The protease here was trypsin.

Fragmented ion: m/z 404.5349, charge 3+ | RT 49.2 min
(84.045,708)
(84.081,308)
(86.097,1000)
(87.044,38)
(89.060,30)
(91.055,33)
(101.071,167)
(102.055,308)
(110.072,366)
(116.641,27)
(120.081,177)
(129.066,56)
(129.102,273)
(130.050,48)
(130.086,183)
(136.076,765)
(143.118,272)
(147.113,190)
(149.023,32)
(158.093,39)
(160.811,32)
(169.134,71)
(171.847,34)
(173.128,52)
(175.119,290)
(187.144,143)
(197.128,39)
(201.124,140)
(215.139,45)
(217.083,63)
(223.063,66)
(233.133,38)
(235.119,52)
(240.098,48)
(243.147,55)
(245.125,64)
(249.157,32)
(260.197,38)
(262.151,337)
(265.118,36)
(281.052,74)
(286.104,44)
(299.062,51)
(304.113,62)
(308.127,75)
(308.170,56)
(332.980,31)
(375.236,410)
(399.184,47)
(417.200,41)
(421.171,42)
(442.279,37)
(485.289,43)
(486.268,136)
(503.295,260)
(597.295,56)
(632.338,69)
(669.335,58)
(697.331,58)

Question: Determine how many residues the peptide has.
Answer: Length: 10 residues.

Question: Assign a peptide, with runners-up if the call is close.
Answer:
1. LSDTYEQLSR | very strong, 99%

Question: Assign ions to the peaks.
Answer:
84.045 → immonium E-H2O
86.097 → immonium L/I
101.071 → immonium Q
102.055 → immonium E
136.076 → immonium Y
158.093 → y1-NH3
173.128 → a2
175.119 → y1
201.124 → b2
217.083 → int. DT
243.147 → y4-H2O++
245.125 → y2-NH3
262.151 → y2
265.118 → int. TY
286.104 → int. SDT-H2O
304.113 → int. SDT
375.236 → y3
399.184 → b4-H2O
417.200 → b4
421.171 → int. YEQ
486.268 → y4-NH3
503.295 → y4
632.338 → y5